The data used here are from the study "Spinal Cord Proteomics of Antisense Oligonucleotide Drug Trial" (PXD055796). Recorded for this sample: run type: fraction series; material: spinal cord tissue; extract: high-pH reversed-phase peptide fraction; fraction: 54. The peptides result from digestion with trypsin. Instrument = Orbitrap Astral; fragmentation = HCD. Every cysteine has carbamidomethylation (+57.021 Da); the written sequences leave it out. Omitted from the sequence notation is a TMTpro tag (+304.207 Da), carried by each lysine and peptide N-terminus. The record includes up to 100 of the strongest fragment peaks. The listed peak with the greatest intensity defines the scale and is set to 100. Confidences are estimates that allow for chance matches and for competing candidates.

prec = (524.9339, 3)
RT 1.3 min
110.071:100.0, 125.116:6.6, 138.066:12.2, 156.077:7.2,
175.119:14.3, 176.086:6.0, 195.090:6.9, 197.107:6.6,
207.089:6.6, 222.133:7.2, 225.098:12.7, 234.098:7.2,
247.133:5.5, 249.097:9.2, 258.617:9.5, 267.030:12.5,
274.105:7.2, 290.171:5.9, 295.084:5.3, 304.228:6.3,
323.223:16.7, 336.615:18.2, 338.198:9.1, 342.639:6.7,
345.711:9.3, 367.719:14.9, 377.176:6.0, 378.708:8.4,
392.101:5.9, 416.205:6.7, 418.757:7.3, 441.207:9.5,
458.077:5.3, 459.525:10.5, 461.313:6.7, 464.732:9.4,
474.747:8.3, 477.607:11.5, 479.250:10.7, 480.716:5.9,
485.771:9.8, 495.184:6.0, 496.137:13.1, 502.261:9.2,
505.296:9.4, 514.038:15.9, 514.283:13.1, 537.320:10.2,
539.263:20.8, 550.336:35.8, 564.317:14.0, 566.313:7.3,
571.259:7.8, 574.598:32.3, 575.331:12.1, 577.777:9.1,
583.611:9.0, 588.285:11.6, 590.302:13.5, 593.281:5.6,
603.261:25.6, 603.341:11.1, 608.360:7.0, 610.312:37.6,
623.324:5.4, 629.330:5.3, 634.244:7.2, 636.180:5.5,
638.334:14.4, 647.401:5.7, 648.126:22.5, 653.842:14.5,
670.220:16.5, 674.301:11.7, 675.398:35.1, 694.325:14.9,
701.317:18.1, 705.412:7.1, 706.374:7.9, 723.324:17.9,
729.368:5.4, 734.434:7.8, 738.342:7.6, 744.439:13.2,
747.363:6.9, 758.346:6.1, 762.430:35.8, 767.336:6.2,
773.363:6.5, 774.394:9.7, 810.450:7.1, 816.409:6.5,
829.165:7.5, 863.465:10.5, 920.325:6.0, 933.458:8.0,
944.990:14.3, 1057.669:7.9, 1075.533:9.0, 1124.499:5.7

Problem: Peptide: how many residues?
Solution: Residue count: 12.

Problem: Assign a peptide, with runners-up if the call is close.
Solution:
1) EAAVSHAGSM[Oxidation]HR, probability 0.99

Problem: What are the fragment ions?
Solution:
y1	175.119
y5	603.261
y6	674.301
b2	505.296
b4	675.398
b5	762.430
b7^2	485.771
b8^2	514.283
y7-CH4SO	747.363
y11-CH4SO	1075.533
a4	647.401
a5	734.434
imm. H	110.071

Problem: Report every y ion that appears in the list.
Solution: y1, y5 and y6.

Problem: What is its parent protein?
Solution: Nck-associated protein 1 (NCKAP1, Q9Y2A7), residues 329 to 340.

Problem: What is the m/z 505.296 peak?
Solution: m/z 505.296, ion b2, the first 2 residues (EA), charge 1+.